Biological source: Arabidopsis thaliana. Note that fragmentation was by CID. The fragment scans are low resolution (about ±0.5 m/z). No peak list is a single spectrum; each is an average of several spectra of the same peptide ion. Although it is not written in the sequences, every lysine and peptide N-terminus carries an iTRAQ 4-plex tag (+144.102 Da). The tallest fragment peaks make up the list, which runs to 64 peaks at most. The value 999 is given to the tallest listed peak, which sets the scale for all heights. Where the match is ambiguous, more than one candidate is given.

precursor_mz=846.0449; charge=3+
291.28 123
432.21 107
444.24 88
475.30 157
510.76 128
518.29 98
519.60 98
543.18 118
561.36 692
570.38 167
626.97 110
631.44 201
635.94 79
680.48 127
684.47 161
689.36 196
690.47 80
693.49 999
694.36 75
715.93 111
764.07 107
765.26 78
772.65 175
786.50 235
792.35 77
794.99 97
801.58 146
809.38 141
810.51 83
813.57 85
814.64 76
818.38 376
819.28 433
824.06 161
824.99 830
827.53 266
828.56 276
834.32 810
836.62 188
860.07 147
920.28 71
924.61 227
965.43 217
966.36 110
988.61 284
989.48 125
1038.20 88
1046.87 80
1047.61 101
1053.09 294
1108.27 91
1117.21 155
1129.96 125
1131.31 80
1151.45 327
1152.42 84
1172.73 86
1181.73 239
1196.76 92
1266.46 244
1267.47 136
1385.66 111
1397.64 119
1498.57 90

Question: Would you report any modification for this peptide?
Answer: Yes. Modification entry: oxidation on M14.

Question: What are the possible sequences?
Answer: IGEVHEGTATMDWM[Oxidation]EQEQER [fairly confident, 95%]

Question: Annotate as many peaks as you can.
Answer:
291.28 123 n/a
432.21 107 y(3)
444.24 88 b(3)
475.30 157 n/a
510.76 128 n/a
518.29 98 n/a
519.60 98 n/a
543.18 118 n/a
561.36 692 y(4)
570.38 167 b(10)²⁺
626.97 110 b(11)-H2O²⁺
631.44 201 n/a
635.94 79 b(11)²⁺
680.48 127 b(5)
684.47 161 b(12)-H2O²⁺
689.36 196 y(5)
690.47 80 y(5) iso1
693.49 999 b(12)²⁺
694.36 75 n/a
715.93 111 n/a
764.07 107 n/a
765.26 78 n/a
772.65 175 n/a
786.50 235 b(13)²⁺
792.35 77 b(6)-NH3
794.99 97 n/a
801.58 146 n/a
809.38 141 b(6)
810.51 83 b(6) iso1
813.57 85 n/a
814.64 76 n/a
818.38 376 y(6)
819.28 433 n/a
824.06 161 n/a
824.99 830 n/a
827.53 266 n/a
828.56 276 n/a
834.32 810 n/a
836.62 188 n/a
860.07 147 b(14)²⁺
920.28 71 n/a
924.61 227 b(15)²⁺
965.43 217 y(7)
966.36 110 y(7) iso1
988.61 284 b(16)²⁺ or y(16)-H2O²⁺
989.48 125 n/a
1038.20 88 n/a
1046.87 80 y(17)²⁺
1047.61 101 n/a
1053.09 294 b(17)²⁺
1108.27 91 n/a
1117.21 155 b(18)²⁺
1129.96 125 n/a
1131.31 80 n/a
1151.45 327 y(8)
1152.42 84 y(8) iso1
1172.73 86 b(19)-H2O²⁺
1181.73 239 b(19)²⁺
1196.76 92 n/a
1266.46 244 y(9)
1267.47 136 y(9) iso1
1385.66 111 b(12)
1397.64 119 y(10)
1498.57 90 y(11)